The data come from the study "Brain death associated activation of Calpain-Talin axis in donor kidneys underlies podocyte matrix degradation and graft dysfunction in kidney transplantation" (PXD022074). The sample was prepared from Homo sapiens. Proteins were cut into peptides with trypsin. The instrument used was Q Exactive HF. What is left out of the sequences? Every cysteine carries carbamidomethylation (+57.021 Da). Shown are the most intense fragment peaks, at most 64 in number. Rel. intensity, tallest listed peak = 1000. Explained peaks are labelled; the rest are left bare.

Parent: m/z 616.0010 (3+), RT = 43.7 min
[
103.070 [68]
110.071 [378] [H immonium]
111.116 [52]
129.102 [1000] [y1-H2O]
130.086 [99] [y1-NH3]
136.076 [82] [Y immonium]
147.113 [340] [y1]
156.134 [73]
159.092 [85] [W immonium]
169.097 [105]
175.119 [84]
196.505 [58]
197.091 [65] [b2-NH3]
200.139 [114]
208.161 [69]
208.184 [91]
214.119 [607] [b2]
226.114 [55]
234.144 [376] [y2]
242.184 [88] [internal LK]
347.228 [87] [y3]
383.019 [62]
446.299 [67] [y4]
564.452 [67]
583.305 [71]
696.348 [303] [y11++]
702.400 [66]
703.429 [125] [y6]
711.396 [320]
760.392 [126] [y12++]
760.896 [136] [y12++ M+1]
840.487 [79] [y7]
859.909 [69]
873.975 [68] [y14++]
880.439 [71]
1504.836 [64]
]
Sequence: VNLKYDSWHKEVLSK (99%)
PTMs: none
Chemical formula: C85H132N22O24
Theoretical neutral mass: 1844.9785 Da
Precursor error: +1.5 ppm
Backbone bonds with an ion: 10 of 14
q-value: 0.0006
Protein match: Cytoplasmic dynein 1 heavy chain 1 (DYNC1H1, Q14204)
Protein positions: 1116-1130
Organism: Homo sapiens
Residues whose order the peaks leave open: Y5-W8, K10-E11